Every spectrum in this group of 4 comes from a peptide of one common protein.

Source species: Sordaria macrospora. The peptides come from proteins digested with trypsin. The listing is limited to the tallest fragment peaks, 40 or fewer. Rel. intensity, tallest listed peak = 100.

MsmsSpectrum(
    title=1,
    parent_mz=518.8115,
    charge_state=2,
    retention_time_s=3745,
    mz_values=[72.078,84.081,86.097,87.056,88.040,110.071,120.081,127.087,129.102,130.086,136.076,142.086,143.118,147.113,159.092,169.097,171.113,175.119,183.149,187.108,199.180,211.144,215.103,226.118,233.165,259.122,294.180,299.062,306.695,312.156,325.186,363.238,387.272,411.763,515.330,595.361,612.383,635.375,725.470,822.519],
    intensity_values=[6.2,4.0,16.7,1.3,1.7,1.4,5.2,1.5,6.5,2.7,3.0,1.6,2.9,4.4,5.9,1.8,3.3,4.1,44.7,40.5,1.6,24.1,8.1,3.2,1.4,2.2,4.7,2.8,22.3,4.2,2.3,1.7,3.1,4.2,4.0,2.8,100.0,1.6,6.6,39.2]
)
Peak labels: y1 +R = 175.12, y3 +VL = 387.27, y4 +Q = 515.33, y5 +P = 612.38, y5²⁺ = 306.70, y6 +L = 725.47, y6²⁺ = 363.24, y7 +P = 822.52, y7²⁺ = 411.76, b2 +DV = 215.10, b3 +P = 312.16, y5-NH3 = 595.36, a1 = 88.04, a2 = 187.11, PL-CO internal = 183.15, PL internal = 211.14, PQ internal = 226.12, PQV internal = 325.19, imm(L/I) = 86.10
Best candidate: DVPLPQVLR [almost certain, 99%]

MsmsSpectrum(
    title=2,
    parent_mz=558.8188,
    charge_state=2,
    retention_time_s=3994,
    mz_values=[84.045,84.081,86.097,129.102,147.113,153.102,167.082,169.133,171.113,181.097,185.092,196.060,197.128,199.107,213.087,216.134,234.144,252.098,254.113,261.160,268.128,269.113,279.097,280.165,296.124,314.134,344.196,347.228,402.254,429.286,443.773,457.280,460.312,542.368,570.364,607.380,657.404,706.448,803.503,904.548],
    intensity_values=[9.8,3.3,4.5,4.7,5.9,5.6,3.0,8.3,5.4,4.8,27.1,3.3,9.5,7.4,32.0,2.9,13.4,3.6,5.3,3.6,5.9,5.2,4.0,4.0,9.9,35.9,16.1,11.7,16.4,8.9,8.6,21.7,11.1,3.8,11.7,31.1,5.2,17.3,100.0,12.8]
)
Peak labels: y1 +K = 147.11, y2 +S = 234.14, y3 +L = 347.23, y4 +L = 460.31, y5 +F = 607.38, y6 +V = 706.45, y7 +P = 803.50, y7²⁺ = 402.25, y8 +T = 904.55, b2 +DP = 213.09, b3 +T = 314.13, y1-H2O = 129.10, y2-H2O = 216.13, y8-H2O²⁺ = 443.77, b3-H2O = 296.12, a2 = 185.09, PV-CO internal = 169.13, PT-CO internal = 171.11, PT-H2O internal = 181.10, PV internal = 197.13, PT internal = 199.11, FL internal = 261.16, PVF internal = 344.20, PVFL internal = 457.28, PVFLL internal = 570.36, imm(K-NH3) = 84.08, imm(L/I) = 86.10
Best candidate: DPTPVFLLSK [almost certain, 99%]

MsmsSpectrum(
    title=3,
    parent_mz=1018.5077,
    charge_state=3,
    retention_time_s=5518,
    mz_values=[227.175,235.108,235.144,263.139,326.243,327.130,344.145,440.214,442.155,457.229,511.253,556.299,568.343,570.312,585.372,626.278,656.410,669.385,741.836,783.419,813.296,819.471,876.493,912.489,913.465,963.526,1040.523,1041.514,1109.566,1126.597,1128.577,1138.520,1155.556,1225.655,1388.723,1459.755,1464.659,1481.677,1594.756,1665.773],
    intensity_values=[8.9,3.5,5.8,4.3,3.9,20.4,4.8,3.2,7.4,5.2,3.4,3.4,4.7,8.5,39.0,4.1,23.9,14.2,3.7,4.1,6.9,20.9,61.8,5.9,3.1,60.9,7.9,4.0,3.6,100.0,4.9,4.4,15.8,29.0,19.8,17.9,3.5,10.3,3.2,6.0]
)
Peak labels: y5 = 585.37, y6 +A = 656.41, y7 +Y = 819.47, y8 +G = 876.49, y9 +S = 963.53, y10 +Y = 1126.60, y11 +V = 1225.66, y12 +Y = 1388.72, y13 +A = 1459.76, b2 +LI = 227.18, b3 +V = 326.24, b5 +DE = 570.31, b6 +V = 669.39, b7 +N = 783.42, b9 +EQ = 1040.52, b10 +D = 1155.56, b13 +PND = 1481.68, b14 +I = 1594.76, y5-NH3 = 568.34, y10-NH3 = 1109.57, b10-NH3 = 1138.52, b13-NH3 = 1464.66, AY internal = 235.11, YV-CO internal = 235.14, YV internal = 263.14, DPN internal = 327.13, VDE internal = 344.15, PNDI internal = 440.21, DPND internal = 442.16, IVDE internal = 457.23, PNDIA internal = 511.25
Best candidate: LIVDEVNEQDPNDIAYVYSGYAPLSIR [almost certain, 99%]

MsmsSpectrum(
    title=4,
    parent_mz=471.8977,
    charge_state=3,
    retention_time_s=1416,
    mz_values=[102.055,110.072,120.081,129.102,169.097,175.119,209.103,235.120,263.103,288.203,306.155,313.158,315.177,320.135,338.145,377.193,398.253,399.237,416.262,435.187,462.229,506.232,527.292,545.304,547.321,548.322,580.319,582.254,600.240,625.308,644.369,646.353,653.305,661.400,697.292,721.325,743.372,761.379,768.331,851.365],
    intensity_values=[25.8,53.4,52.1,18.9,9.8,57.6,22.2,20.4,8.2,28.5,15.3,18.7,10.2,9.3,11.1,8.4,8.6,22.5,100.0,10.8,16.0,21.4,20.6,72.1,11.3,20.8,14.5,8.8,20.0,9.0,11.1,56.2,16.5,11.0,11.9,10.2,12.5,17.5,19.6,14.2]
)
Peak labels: y1 +R = 175.12, y2 +I = 288.20, y3 +Q = 416.26, y4 +E = 545.30, y5 +T = 646.35, y6 +D = 761.38, b2 +AP = 169.10, b3 +H = 306.16, b4 +A = 377.19, b5 +E = 506.23, b6 +F = 653.31, b7 +D = 768.33, y3-H2O = 398.25, y3-NH3 = 399.24, y4-H2O = 527.29, y6-H2O = 743.37, b8-H2O = 851.37, a6 = 625.31, HA internal = 209.10, PH internal = 235.12, FD internal = 263.10, HAE-H2O internal = 320.14, HAE internal = 338.15, PHAEFD internal = 697.29, imm(E) = 102.06, imm(H) = 110.07, imm(F) = 120.08
Best candidate: APHAEFDTEQIR [almost certain, 99%]

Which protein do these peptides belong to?
Uncharacterized protein (SMACR_04617, A0A8S9A4F5).

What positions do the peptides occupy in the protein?
APHAEFDTEQIR (2-13), DPTPVFLLSK (165-174), DVPLPQVLR (414-422), LIVDEVNEQDPNDIAYVYSGYAPLSIR (502-528).

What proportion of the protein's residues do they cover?
Coverage: 58 of 666 residues, 9%.